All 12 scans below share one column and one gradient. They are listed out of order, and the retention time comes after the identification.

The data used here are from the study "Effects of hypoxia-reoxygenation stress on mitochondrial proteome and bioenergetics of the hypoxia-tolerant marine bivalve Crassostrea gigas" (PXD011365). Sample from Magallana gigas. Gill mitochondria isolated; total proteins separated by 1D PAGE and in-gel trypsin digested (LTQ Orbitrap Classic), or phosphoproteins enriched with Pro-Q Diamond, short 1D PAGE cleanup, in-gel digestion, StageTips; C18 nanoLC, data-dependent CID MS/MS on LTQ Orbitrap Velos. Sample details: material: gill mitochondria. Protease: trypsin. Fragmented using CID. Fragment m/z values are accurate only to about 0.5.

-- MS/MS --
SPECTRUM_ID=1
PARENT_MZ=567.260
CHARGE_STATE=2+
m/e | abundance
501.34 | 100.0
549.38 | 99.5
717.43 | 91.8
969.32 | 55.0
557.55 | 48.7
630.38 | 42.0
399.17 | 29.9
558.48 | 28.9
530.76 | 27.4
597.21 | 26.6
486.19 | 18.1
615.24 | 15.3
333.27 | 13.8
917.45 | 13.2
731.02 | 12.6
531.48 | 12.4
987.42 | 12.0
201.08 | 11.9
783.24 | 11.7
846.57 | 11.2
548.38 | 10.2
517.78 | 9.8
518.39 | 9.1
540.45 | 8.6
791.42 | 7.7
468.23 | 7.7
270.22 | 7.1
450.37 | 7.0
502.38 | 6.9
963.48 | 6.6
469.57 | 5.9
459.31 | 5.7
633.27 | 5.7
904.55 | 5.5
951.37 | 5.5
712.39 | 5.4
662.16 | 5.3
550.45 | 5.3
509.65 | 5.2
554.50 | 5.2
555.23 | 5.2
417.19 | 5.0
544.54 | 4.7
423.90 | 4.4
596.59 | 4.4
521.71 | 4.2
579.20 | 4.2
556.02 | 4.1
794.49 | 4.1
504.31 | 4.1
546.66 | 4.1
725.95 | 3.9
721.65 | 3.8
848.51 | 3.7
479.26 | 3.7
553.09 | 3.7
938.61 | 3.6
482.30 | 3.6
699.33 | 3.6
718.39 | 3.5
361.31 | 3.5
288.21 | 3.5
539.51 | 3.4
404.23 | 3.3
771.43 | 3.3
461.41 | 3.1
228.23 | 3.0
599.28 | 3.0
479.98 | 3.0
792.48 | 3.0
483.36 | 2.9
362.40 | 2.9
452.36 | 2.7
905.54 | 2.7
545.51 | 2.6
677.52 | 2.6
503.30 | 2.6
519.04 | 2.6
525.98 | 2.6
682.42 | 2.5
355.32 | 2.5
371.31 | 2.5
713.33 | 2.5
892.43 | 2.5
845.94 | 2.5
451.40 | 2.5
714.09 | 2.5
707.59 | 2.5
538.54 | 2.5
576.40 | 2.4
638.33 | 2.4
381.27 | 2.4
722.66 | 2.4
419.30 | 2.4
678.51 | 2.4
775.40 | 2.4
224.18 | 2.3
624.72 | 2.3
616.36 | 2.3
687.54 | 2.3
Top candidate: ESAESEPAWK
ID confidence: very strong
Other candidates: none
Peak identities: b3-H2O+ 270.22, b3+ 288.21, y2+ 333.27, b4-H2O+ 399.17, y3+ 404.23, b4+ 417.19, b5-H2O+ 486.19, y4+ 501.34, y4+ 13C 502.38, b5+ 504.31, b6-H2O+ 615.24, b6-H2O+ 13C 616.36, y5+ 630.38, b6+ 633.27, b7-H2O+ 712.39, b7-H2O+ 13C 713.33, y6+ 717.43, y6+ 13C 718.39, y7+ 846.57, y8+ 917.45, b9+ 987.42
RT (min): 23.7

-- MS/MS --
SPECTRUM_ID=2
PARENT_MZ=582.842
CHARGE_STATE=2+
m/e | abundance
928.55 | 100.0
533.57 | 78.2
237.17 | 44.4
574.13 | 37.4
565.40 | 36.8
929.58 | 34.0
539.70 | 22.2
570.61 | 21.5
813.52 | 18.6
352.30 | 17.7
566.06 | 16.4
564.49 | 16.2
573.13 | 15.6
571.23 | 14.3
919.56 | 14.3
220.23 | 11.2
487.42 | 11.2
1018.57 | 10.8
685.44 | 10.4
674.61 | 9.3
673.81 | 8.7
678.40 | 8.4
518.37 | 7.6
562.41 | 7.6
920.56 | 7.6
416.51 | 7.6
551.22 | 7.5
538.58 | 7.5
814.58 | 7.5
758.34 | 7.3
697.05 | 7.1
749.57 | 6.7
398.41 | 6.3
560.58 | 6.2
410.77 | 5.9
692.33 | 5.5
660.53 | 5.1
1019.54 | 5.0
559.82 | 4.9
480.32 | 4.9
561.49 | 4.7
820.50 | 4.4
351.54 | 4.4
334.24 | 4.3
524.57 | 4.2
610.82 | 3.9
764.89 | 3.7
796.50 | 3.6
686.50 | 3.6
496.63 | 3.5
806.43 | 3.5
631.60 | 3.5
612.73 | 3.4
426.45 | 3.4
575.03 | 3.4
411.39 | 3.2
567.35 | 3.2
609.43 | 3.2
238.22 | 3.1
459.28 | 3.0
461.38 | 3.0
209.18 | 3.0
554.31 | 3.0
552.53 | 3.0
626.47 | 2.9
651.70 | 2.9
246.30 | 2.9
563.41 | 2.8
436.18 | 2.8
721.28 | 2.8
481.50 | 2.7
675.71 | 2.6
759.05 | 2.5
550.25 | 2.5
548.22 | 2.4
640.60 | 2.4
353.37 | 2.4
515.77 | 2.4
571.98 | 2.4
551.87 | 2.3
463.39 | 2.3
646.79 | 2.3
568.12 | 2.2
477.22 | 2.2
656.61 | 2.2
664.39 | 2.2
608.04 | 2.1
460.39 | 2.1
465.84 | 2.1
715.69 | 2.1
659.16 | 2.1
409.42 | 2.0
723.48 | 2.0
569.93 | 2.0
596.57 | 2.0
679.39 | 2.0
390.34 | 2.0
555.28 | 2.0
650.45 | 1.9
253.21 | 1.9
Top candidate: VHDQVVAGLVK
ID confidence: very strong
Other candidates: none
Peak identities: a2+ 209.18, b2+ 237.17, y2+ 246.30, b3-H2O+ 334.24, b3+ 352.30, b3+ 13C 353.37, b4+ 480.32, y5+ 487.42, y10++ 533.57, parent-H2O++ 574.13, b6+ 678.40, b6+ 13C 679.39, y7+ 685.44, y7+ 13C 686.50, y8-NH3+ 796.50, b8+ 806.43, y8+ 813.52, y8+ 13C 814.58, b9+ 919.56, b9+ 13C 920.56, y9+ 928.55, y9+ 13C 929.58, b10+ 1018.57, b10+ 13C 1019.54
RT (min): 28.2

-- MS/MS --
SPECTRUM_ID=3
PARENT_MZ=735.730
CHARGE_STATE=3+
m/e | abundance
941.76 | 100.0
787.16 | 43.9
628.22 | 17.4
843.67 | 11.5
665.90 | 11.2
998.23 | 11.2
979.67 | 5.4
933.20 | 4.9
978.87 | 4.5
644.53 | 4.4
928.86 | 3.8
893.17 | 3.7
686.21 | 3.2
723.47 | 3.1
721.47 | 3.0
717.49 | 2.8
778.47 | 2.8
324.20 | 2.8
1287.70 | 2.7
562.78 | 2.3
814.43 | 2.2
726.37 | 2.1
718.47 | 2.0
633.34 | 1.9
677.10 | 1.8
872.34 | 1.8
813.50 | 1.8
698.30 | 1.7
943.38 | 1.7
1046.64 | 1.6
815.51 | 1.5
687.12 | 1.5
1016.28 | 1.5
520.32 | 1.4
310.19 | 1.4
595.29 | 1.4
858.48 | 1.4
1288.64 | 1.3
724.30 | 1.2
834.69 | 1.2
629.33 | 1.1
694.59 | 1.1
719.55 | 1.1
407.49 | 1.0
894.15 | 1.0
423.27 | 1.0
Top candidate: IPIPVLPGMPMSNHGNYIVR
ID confidence: very strong
Other candidates: none
Peak identities: b3+ 324.20, y15+++ 562.78, y17+++ 628.22, y11++ 644.53, y6+ 721.47, y14++ 787.16, y15++ 843.67, y16++ 893.17, y17++ 941.76, y18++ 998.23, y11+ 1287.70, y11+ 13C 1288.64
RT (min): 66.6

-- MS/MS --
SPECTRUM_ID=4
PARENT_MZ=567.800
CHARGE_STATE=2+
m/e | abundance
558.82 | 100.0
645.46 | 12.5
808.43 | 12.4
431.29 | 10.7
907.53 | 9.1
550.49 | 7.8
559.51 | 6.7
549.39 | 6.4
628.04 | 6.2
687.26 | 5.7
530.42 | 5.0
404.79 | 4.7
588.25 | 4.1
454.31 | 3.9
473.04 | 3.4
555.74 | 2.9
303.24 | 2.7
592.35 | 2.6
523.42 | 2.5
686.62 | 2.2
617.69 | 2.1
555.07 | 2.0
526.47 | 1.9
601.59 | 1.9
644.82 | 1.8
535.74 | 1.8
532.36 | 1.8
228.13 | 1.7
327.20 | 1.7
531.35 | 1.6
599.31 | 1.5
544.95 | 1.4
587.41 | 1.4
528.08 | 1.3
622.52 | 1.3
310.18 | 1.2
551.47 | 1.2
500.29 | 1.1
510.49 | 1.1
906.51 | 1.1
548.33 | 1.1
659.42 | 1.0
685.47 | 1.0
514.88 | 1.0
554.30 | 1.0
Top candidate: QVVYDVQQR
ID confidence: very strong
Other candidates: none
Peak identities: y2+ 303.24, y6++ 404.79, y3+ 431.29, y7++ 454.31, y4+ 530.42, y4+ 13C 531.35, parent-H2O++ 558.82, b5-NH3+ 588.25, y5+ 645.46, y6+ 808.43, y7+ 907.53
RT (min): 25.8

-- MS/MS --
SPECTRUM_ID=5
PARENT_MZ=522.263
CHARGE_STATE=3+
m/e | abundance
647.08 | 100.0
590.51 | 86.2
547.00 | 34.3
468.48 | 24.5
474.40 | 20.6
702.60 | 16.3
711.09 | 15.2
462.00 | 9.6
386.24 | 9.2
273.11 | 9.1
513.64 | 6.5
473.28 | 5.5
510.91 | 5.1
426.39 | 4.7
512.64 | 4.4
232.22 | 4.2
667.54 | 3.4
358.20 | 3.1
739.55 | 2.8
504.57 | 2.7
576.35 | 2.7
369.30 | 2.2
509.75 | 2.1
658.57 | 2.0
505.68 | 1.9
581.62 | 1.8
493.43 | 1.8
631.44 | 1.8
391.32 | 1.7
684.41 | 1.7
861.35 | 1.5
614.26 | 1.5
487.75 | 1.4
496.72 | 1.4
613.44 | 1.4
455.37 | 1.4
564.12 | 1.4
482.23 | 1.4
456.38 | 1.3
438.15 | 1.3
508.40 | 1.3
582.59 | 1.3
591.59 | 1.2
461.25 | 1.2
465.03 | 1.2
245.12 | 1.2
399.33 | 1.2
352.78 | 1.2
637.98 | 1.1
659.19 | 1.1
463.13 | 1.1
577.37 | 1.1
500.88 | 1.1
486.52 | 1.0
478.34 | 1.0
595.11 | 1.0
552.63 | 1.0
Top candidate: SGQISGLAFKDNDGR
ID confidence: very strong
Other candidates: none
Peak identities: y2+ 232.22, b3+ 273.11, b4-NH3+ 369.30, b4+ 386.24, y7++ 426.39, y8++ 462.00, y13-H2O+++ 468.48, b5+ 473.28, y13+++ 474.40, y10++ 547.00, y5+ 576.35, y5+ 13C 577.37, y11++ 590.51, y12++ 647.08, b13-H2O++ 658.57, b13++ 667.54, y13-NH3++ 702.60, y13++ 711.09, y14++ 739.55
RT (min): 35.0

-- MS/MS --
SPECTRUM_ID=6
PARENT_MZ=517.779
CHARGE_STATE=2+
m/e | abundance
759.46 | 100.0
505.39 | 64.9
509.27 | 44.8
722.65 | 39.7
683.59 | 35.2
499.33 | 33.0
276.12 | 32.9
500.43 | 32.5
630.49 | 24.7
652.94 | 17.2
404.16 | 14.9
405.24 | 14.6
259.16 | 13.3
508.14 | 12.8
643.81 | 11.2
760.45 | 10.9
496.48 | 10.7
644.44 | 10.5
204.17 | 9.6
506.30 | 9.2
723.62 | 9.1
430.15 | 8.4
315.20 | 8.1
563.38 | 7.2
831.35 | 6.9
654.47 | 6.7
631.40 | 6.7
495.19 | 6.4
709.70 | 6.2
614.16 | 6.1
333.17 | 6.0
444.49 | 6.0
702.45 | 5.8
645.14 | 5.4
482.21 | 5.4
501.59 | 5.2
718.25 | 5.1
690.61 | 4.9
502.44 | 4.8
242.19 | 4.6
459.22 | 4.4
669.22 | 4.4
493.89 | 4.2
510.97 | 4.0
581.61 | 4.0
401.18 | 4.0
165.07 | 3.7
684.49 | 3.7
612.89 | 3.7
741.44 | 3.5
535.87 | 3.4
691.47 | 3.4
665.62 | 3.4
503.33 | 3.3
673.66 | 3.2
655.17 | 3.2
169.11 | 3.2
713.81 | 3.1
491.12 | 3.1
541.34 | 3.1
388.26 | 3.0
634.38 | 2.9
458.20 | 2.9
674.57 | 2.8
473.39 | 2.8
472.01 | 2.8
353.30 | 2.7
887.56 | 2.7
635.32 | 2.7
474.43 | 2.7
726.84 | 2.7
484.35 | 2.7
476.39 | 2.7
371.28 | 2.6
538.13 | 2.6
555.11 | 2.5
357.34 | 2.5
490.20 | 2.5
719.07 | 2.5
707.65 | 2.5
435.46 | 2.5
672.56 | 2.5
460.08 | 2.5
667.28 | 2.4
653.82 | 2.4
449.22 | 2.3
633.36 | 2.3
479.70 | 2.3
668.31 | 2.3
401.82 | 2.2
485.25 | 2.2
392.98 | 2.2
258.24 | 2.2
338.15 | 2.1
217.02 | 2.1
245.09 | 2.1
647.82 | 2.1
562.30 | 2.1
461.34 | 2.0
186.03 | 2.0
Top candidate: FQEILAEGK
ID confidence: very strong
Other candidates: none
Peak identities: y2+ 204.17, b2-H2O+ 258.24, b2-NH3+ 259.16, b2+ 276.12, y3-H2O+ 315.20, y3+ 333.17, b3-NH3+ 388.26, y4+ 404.16, b3+ 405.24, parent-H2O++ 509.27, y6+ 630.49, b6+ 702.45, y7-H2O+ 741.44, y7+ 759.46, y7+ 13C 760.45, y8+ 887.56
RT (min): 37.2

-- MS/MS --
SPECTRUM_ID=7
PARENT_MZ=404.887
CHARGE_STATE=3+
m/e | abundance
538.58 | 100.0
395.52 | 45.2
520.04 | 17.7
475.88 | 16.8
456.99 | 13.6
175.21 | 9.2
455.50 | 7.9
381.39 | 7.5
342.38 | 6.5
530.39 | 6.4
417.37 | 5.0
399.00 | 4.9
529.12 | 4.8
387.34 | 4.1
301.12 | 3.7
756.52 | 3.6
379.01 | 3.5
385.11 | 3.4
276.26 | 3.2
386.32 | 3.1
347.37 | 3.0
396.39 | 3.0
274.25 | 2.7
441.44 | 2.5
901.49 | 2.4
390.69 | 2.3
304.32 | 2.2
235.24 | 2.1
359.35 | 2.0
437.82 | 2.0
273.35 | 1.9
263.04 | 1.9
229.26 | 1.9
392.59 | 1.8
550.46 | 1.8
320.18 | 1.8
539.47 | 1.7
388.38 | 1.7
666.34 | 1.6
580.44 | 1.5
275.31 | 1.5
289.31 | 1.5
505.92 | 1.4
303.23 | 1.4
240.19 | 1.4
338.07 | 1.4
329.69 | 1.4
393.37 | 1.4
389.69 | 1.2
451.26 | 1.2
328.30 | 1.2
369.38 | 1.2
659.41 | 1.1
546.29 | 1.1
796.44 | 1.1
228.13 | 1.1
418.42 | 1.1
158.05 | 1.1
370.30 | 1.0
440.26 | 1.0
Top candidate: HYRPELLER
ID confidence: very strong
Other candidates: none
Peak identities: y1+ 175.21, b2+ 301.12, y2+ 304.32, b5++ 342.38, y6++ 379.01, y3+ 417.37, y3+ 13C 418.42, b7++ 455.50, y7++ 456.99, b8++ 520.04, y4+ 530.39, y8++ 538.58, y6+ 756.52
RT (min): 26.8

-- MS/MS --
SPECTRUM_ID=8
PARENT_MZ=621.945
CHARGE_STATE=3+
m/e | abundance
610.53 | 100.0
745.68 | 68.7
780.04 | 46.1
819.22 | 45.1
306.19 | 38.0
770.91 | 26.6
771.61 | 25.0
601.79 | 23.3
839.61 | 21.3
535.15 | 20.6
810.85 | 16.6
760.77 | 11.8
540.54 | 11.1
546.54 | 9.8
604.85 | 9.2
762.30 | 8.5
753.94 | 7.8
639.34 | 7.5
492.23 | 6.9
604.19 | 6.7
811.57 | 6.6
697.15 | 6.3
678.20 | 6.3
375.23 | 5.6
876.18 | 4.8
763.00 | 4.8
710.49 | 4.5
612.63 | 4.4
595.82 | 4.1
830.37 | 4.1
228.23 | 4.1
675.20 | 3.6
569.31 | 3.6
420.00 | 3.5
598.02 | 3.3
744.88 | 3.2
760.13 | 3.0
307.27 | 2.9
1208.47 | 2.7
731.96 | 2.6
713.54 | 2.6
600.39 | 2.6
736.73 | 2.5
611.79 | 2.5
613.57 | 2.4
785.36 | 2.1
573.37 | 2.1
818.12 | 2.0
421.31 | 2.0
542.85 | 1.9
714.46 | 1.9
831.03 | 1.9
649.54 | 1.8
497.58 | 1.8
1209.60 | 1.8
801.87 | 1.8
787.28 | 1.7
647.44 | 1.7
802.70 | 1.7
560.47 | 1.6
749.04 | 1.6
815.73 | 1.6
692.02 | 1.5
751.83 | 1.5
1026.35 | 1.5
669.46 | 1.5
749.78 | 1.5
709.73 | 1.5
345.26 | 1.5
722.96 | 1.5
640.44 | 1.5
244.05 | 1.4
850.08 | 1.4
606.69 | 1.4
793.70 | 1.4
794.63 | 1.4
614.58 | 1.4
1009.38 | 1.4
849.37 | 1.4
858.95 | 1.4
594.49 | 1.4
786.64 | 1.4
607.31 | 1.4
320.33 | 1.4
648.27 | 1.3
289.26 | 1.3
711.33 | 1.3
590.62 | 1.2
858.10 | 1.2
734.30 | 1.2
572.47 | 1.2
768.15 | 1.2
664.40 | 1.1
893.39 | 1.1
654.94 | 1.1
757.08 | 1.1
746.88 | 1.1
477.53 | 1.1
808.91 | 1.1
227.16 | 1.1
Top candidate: WGTGNTYMDKAFADMR
ID confidence: very strong
Other candidates: none
Peak identities: y2+ 306.19, y3+ 421.31, y4+ 492.23, y14-H2O+++ 535.15, y5+ 639.34, y5+ 13C 640.44, y6+ 710.49, y6+ 13C 711.33, y12++ 731.96, y13++ 760.77, b7-H2O+ 762.30, b14-H2O++ 770.91, b14++ 780.04, y14++ 810.85, y15++ 839.61
RT (min): 62.1

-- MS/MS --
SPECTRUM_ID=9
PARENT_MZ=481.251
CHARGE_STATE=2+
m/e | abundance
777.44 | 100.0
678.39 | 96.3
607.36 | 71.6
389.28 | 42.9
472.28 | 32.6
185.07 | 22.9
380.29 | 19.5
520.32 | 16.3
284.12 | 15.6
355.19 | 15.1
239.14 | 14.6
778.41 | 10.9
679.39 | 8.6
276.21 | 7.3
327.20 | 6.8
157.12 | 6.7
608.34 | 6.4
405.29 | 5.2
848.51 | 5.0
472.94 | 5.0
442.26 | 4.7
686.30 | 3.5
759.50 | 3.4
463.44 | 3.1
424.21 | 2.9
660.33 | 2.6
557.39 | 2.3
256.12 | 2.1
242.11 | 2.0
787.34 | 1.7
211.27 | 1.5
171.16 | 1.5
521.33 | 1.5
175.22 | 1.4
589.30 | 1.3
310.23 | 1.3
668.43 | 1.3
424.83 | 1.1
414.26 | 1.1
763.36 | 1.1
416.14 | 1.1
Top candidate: LAVASDETR
ID confidence: very strong
Other candidates: none
Peak identities: b2+ 185.07, a3+ 256.12, y2+ 276.21, b3+ 284.12, a4+ 327.20, b4+ 355.19, y7-H2O++ 380.29, y7++ 389.28, y3+ 405.29, b5+ 442.26, parent-H2O++ 472.28, y4+ 520.32, y4+ 13C 521.33, b6+ 557.39, y5-H2O+ 589.30, y5+ 607.36, y5+ 13C 608.34, y6-H2O+ 660.33, y6+ 678.39, y6+ 13C 679.39, b7+ 686.30, y7+ 777.44, y7+ 13C 778.41, y8+ 848.51
RT (min): 10.4

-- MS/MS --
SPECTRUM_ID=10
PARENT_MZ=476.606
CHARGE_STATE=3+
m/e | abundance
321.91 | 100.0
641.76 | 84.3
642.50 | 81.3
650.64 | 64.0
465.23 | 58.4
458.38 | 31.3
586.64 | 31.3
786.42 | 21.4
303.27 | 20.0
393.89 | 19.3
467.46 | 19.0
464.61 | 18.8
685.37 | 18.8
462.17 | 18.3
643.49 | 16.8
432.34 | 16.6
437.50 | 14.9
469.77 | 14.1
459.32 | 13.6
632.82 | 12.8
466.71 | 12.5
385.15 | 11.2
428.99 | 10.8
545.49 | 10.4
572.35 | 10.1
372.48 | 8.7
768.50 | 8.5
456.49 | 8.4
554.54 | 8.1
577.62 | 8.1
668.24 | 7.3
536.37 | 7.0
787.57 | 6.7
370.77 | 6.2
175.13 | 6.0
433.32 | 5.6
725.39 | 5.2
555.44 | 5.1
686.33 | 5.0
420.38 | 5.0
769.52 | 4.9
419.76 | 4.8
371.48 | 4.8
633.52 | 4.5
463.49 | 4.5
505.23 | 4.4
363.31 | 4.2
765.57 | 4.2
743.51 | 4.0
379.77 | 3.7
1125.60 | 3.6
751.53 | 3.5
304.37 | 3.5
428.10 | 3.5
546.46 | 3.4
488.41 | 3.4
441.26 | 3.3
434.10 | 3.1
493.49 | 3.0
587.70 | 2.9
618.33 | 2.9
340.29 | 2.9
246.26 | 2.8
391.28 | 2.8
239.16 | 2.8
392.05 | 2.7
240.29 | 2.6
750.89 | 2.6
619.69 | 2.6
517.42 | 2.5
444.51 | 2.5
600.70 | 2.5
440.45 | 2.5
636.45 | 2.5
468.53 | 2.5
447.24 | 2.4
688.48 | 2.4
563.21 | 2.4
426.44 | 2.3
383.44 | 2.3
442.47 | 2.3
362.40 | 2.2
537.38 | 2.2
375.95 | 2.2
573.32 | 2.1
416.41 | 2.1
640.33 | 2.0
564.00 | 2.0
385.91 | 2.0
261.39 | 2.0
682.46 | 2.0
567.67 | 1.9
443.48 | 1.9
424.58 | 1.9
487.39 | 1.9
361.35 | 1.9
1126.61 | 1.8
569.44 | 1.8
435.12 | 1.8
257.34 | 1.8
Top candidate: KQWELTPLEKR
ID confidence: very strong
Other candidates: none
Peak identities: y1+ 175.13, b2-H2O+ 239.16, y2+ 303.27, y5++ 321.91, y6++ 372.48, b6++ 393.89, y7++ 428.99, y3+ 432.34, y8++ 493.49, y4+ 545.49, y4+ 13C 546.46, b9-H2O++ 554.54, b4+ 572.35, b4+ 13C 573.32, y9-H2O++ 577.62, y9++ 586.64, y5+ 642.50, y5+ 13C 643.49, y10++ 650.64, b5+ 685.37, b5+ 13C 686.33, y6+ 743.51, b6-H2O+ 768.50, b6-H2O+ 13C 769.52, b6+ 786.42, b6+ 13C 787.57, b9+ 1125.60, b9+ 13C 1126.61
RT (min): 35.6

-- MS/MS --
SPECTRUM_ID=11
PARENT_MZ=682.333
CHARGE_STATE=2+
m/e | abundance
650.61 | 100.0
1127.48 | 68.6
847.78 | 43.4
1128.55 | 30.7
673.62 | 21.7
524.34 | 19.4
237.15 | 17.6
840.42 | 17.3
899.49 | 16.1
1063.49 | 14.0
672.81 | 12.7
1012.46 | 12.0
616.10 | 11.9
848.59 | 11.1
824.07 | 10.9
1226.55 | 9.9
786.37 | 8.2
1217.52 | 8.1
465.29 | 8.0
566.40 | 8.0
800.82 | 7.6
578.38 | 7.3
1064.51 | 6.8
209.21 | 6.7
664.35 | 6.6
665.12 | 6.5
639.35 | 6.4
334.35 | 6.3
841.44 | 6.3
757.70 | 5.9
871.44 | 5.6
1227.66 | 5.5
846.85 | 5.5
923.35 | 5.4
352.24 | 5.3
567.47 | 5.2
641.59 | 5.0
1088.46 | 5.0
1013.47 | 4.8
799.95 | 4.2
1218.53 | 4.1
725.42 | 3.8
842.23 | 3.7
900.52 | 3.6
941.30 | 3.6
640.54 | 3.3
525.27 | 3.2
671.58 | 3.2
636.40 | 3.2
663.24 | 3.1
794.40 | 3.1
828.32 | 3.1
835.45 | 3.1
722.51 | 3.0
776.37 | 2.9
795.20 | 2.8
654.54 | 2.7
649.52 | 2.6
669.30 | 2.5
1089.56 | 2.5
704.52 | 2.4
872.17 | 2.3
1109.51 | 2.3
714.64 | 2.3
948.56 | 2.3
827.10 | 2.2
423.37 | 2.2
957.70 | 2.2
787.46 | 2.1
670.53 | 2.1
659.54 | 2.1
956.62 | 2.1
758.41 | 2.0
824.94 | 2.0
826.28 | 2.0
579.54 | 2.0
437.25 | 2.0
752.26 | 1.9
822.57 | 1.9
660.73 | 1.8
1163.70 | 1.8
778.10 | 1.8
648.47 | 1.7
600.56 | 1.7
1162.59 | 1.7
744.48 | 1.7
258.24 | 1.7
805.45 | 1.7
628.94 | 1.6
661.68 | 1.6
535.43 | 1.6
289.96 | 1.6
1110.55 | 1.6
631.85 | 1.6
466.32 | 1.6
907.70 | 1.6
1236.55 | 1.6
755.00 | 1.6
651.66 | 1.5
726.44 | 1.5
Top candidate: HVDILM(+15.99)DTFEK
ID confidence: very strong
Other candidates: none
Peak identities: a2+ 209.21, b2+ 237.15, b3+ 352.24, y3+ 423.37, b4+ 465.29, b4+ 13C 466.32, y4+ 524.34, y4+ 13C 525.27, b5+ 578.38, b5+ 13C 579.54, y5+ 639.35, y5+ 13C 640.54, parent-H2O++ 673.62, b6+ 725.42, b6+ 13C 726.44, y6+ 786.37, y6+ 13C 787.46, b7+ 840.42, b7+ 13C 841.44, y7+ 899.49, y7+ 13C 900.52, y8+ 1012.46, y8+ 13C 1013.47, b9+ 1088.46, b9+ 13C 1089.56, y9-H2O+ 1109.51, y9+ 1127.48, y9+ 13C 1128.55, b10+ 1217.52, b10+ 13C 1218.53, y10+ 1226.55, y10+ 13C 1227.66
RT (min): 47.1

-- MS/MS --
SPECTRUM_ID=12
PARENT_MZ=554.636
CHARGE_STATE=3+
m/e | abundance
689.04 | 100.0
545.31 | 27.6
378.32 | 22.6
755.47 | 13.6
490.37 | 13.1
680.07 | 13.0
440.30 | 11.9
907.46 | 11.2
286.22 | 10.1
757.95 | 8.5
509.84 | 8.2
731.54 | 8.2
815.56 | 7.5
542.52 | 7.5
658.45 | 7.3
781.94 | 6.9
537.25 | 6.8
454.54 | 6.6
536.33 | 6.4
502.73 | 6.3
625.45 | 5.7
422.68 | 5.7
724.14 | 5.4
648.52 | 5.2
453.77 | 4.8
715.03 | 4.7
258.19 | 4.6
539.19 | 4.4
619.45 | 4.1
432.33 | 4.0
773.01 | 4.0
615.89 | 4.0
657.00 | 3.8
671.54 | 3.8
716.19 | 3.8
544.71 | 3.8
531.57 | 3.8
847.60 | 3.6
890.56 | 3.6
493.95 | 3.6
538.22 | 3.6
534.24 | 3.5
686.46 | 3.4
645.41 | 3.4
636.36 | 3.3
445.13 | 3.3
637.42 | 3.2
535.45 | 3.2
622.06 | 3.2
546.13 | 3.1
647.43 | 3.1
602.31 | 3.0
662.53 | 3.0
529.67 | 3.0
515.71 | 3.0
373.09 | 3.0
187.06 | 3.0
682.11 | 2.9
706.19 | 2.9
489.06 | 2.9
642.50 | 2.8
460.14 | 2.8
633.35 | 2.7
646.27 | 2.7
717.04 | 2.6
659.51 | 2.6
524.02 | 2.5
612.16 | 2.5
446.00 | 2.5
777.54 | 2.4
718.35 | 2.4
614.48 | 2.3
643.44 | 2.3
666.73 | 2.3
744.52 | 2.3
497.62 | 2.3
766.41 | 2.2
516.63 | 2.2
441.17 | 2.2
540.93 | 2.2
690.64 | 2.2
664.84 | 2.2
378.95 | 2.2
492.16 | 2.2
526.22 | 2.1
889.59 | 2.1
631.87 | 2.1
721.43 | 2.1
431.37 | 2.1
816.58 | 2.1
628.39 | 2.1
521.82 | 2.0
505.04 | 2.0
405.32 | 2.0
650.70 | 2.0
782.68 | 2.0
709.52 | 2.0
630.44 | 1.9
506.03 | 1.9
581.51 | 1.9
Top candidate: VWSQKDYPLIEVGK
ID confidence: very strong
Other candidates: none
Peak identities: a2+ 258.19, b2+ 286.22, y7++ 378.32, y4+ 432.33, y5+ 545.31, y5+ 13C 546.13, y6+ 658.45, y6+ 13C 659.51, y12-H2O++ 680.07, y12++ 689.04, y7+ 755.47, b7+ 907.46
RT (min): 51.9